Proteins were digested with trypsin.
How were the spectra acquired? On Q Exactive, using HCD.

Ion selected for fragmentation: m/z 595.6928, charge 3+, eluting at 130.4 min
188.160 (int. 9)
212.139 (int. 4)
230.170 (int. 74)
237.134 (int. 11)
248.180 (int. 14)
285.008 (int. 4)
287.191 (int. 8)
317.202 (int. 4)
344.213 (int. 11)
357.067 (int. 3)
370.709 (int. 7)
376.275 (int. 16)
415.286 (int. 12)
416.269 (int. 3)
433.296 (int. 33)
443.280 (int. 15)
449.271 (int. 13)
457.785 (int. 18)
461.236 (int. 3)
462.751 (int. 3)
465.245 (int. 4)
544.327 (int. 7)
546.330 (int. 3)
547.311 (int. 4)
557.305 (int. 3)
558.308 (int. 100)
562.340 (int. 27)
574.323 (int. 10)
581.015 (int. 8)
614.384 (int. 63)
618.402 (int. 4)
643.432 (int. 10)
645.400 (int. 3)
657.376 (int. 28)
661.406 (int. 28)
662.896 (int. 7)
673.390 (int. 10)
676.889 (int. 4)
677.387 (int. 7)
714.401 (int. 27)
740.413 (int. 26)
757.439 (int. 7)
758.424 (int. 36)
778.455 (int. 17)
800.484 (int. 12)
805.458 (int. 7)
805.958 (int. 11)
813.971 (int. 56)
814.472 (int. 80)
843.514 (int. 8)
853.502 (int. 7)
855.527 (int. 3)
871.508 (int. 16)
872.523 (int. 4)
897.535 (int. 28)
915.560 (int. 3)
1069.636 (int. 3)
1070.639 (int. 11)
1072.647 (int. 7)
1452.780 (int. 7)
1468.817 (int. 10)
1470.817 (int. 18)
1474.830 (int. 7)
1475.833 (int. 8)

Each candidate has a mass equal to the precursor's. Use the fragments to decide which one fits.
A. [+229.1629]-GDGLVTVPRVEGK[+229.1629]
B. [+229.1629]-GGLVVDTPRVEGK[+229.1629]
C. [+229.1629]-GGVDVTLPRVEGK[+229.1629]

C, that is, [+229.1629]-GGVDVTLPRVEGK[+229.1629].

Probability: 0.99
Ions assigned: 230.17 -> tag ion, 287.19 -> b1, 344.21 -> b2, 376.28 -> y1, 415.29 -> a3, 416.27 -> y2-NH3, 433.30 -> y2, 443.28 -> b3, 449.27 -> y6-NH3 2+, 457.79 -> y6 2+, 544.33 -> y3-H2O, 558.31 -> b4, 562.34 -> y3, 614.38 -> y9 2+, 657.38 -> b5, 661.41 -> y4, 662.90 -> y10-H2O 2+, 676.89 -> b11 2+, 740.41 -> b6-H2O, 758.42 -> b6, 800.48 -> y5-NH3, 843.51 -> a7, 853.50 -> b7-H2O, 871.51 -> b7, 897.54 -> y6-NH3